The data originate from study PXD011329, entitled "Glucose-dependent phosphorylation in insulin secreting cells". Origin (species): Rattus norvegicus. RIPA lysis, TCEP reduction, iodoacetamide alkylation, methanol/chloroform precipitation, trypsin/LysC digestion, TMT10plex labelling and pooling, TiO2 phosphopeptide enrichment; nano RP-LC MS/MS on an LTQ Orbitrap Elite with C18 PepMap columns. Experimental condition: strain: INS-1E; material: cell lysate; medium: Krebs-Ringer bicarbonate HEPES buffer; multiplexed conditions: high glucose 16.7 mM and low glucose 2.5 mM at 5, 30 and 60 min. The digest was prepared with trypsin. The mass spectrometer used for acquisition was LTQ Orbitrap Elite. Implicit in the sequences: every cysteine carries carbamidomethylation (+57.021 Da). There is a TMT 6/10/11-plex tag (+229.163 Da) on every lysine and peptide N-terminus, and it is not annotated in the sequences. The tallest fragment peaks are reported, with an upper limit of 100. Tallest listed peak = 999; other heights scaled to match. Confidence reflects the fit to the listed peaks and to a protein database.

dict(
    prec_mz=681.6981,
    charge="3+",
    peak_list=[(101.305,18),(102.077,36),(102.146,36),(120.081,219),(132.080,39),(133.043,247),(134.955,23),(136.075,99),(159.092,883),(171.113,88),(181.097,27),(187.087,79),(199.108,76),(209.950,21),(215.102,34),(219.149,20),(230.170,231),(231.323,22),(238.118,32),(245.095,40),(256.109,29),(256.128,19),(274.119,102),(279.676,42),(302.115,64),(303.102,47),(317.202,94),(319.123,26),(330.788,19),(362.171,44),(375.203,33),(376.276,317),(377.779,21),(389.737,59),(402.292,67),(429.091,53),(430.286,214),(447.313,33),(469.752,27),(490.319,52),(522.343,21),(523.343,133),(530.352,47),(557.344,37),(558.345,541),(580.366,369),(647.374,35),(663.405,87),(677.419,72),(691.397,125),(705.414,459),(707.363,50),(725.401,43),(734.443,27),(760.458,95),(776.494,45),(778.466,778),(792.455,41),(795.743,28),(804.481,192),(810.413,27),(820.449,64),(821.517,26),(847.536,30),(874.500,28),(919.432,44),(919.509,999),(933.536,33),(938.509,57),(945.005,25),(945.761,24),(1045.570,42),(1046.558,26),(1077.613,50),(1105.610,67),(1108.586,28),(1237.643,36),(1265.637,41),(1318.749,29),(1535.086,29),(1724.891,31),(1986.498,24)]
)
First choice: SIQFVDWCPTGFK
How sure: confident, 99%
Other possibilities: -
Mods: only the fixed ones
Formula: C90[13C]8H145N19[15N]2O24S
Explained intensity: 77%
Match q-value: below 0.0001
Observed mass: 2042.072 Da
Explained peaks: 376.276 (y1); 523.343 (y2); 580.366 (y3); 778.466 (y5); 389.737 (y5(2+)); 469.752 (y6(2+)); 317.202 (b1); 430.286 (b2); 558.345 (b3); 705.414 (b4); 804.481 (b5); 919.509 (b6); 663.405 (y4-18); 760.458 (y5-18); 402.292 (a2); 530.352 (a3); 677.419 (a4); 171.113 (int(PT-28)); 181.097 (int(PT-18)); 199.108 (int(PT)); 215.102 (int(VD)); 238.118 (int(PTG-18)); 256.128 (int(PTG)); 274.119 (int(DW-28)); 302.115 (int(DW)); 362.171 (int(FVD)); 375.203 (int(QFV)); 120.081 (imm(F)); 133.043 (imm(C(cam))); 159.092 (imm(W)); 230.170 (intact tag)